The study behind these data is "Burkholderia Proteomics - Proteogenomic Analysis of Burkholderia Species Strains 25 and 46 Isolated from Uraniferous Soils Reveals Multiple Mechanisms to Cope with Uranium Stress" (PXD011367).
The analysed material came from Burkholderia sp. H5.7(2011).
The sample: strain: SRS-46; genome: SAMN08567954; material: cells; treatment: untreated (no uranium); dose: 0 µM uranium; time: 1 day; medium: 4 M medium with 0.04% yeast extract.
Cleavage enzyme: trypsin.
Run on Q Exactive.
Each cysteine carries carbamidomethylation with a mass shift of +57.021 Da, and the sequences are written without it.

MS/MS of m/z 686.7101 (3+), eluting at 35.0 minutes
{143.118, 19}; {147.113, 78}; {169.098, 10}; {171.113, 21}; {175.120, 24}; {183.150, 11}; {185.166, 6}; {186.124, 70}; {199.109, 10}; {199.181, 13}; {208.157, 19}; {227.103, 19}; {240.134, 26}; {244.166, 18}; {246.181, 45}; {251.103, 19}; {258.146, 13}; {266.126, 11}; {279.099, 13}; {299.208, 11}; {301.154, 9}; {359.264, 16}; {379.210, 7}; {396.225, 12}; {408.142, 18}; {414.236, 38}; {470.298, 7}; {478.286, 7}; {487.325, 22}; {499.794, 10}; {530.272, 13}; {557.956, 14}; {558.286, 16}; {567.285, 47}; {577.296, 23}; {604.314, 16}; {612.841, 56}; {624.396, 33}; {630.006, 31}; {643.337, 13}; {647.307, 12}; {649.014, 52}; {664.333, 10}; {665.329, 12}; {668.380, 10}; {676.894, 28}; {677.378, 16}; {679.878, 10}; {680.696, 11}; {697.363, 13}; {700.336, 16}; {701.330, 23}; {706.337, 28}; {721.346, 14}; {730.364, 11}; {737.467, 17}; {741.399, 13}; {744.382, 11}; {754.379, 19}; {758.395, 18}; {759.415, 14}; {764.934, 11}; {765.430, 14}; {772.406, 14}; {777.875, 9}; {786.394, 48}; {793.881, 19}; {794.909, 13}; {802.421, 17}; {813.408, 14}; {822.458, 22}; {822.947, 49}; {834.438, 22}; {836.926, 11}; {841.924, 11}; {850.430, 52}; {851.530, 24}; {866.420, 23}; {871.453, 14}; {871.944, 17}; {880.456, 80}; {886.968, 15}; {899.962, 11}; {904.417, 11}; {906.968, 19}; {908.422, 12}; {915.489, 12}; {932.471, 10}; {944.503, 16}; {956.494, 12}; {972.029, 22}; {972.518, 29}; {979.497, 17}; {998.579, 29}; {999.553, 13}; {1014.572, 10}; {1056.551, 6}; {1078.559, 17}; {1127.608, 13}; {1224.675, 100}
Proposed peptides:
  LGKDYEKPEFNIHQIVK, probability 0.50
  LGKDYEKPEFNLHQIVK, probability 0.50
The I/L forms fit the peaks equally well.
Measured neutral mass: 2057.108 Da
Interpreted peaks, assuming the first: y1 = 147.113 | y2 = 246.181 | y3 = 359.264 | y4 = 487.325 | y4^2 = 244.166 | y6 = 737.467 | y8 = 998.579 | y8^2 = 499.794 | y9 = 1127.608 | y10 = 1224.675 | y10^2 = 612.841 | y11^2 = 676.894 | y12^2 = 741.399 | y13^2 = 822.947 | y14^2 = 880.456 | y15^2 = 944.503 | y15^3 = 630.006 | y16^3 = 649.014 | b2 = 171.113 | b3 = 299.208 | b4 = 414.236 | b5 = 577.296 | b6 = 706.337 | b7 = 834.438 | b13^2 = 786.394 | b14^2 = 850.430 | b15^2 = 906.968 | b16^2 = 956.494 | y4-NH3 = 470.298 | y11-NH3^2 = 668.380 | y14-H2O^2 = 871.453 | y14-NH3^2 = 871.944 | b4-H2O = 396.225 | b4-NH3^2 = 199.109 | b13-NH3^2 = 777.875 | b14-NH3^2 = 841.924 | a2 = 143.118 | precursor-H2O^3 = 680.696 | int(GK) = 186.124 | int(PE) = 227.103 | int(EK-H2O) = 240.134 | int(DY-CO) = 251.103 | int(EK) = 258.146 | int(HQ) = 266.126 | int(DY) = 279.099 | int(IHQ) = 379.210 | int(DYE) = 408.142